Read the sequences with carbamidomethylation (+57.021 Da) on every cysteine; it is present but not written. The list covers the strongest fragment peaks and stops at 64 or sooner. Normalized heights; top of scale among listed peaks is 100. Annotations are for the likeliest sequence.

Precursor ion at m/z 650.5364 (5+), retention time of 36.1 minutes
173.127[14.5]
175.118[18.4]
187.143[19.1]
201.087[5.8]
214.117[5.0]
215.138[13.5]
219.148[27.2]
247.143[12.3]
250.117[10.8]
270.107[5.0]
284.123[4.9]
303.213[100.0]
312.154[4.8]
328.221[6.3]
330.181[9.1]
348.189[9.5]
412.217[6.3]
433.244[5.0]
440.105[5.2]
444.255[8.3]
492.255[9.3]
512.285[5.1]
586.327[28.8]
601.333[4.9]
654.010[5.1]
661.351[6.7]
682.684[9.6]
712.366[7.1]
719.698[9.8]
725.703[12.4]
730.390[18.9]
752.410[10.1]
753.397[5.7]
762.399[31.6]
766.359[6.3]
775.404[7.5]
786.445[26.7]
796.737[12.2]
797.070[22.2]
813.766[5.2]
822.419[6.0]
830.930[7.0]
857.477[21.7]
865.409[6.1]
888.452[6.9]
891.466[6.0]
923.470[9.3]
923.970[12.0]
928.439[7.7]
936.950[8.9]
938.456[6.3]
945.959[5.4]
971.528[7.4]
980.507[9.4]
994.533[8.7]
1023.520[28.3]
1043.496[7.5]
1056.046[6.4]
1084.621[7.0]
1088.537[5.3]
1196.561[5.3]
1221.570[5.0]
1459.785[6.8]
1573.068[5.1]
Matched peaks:
- y1, 175.118
- y2, 303.213
- y5, 586.327
- y7, 786.445
- y8, 857.477
- y9, 994.533
- y14^2+, 762.399
- y15^2+, 830.930
- y17^2+, 923.470
- y19^2+, 1023.520
- y19^3+, 682.684
- y20^3+, 725.703
- y23^3+, 796.737
- b2, 247.143
- b3, 348.189
- b6, 661.351
- b26^3+, 888.452
- y14-64, 1459.785
- y14-18^2+, 753.397
- y15-17^2+, 822.419
- y17-64^2+, 891.466
- b3-18, 330.181
- a2, 219.148
- internal-TL-28, 187.143
- internal-AE, 201.087
- internal-GGV, 214.117
- internal-TL, 215.138
- internal-PAD, 284.123
- internal-PADK, 412.217
- internal-FTLA, 433.244
- y23^3+ iso1, 797.070
- y17^2+ iso1, 923.970
Best candidate: VFTLAESLGGVESLANHPALM[Oxidation]THASIPADKR
Assignment confidence: secure, 99%
Modified residues: oxidation on M21; Chemical formula: C142H230N40O45S; Calculated mass: 3247.6659 Da; Precursor mass error: -6.2 ppm; Bond coverage: 15 of 30; Taxon: Flavobacterium johnsoniae; Neutral mass: 3247.646 Da

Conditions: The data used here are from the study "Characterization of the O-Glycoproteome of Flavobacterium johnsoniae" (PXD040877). The sample analysed here came from Flavobacterium johnsoniae UW101. The protein sample was treated with trypsin for digestion. Which instrument? Orbitrap Fusion Lumos.